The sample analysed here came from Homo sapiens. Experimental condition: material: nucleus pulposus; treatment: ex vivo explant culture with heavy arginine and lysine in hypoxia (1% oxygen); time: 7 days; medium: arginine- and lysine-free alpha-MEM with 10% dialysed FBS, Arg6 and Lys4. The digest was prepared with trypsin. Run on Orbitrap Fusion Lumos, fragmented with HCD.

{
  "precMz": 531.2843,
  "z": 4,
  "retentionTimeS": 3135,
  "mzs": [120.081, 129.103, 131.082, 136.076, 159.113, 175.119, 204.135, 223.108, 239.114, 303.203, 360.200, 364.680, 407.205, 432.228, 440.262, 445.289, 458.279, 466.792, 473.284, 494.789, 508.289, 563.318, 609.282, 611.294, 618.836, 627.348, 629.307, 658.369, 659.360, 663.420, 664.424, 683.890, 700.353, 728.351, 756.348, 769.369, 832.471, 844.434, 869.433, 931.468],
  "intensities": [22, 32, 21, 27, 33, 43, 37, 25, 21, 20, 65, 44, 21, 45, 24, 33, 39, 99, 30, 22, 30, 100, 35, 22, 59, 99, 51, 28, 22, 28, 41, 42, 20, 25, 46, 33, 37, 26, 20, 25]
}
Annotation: 175.119 y1, 508.289 y4, 832.471 y7, 494.789 y8²⁺, 563.318 y9²⁺, 627.348 y10²⁺, 683.890 y11²⁺, 407.205 b3, 609.282 b4, 756.348 b5, 869.433 b6, 618.836 y10-NH3²⁺, 223.108 a2, 728.351 a5, 120.081 immonium F, 136.076 immonium Y
Assignment: SYRW(+15.99)FLQHRPQVGYIR
Match confidence: 0.90
Alternatives: -
Molecular formula: C99H144N30O23
Calculated monoisotopic mass: 2121.1021 Da
Mass error: +2.8 ppm
Explained intensity: 44%
Cleavages seen: 9 of 15
Residues the ladder does not order: S1-R3, P10-V12, G13-I15